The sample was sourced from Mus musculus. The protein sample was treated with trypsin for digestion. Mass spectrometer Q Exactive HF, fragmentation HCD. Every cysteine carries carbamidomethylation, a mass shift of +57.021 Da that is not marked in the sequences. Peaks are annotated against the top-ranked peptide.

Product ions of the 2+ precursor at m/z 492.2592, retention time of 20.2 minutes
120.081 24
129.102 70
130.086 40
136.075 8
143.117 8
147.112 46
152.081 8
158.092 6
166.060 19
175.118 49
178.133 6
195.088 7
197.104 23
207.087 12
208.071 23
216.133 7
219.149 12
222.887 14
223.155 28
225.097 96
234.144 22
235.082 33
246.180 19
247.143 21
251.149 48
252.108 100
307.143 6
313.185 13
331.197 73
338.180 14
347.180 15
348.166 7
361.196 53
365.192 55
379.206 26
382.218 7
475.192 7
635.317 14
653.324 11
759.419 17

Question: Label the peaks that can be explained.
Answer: 147.112 -> y1 +K, 234.144 -> y2 +S, 331.197 -> y3 +P, 759.419 -> y7, 225.097 -> b2 +SH, 338.180 -> b3 +L, 653.324 -> b6 +DSL, 129.102 -> y1-H2O, 130.086 -> y1-NH3, 216.133 -> y2-H2O, 313.185 -> y3-H2O, 207.087 -> b2-H2O, 635.317 -> b6-H2O, 197.104 -> a2

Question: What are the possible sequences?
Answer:
1) SHLDSLPSK 99%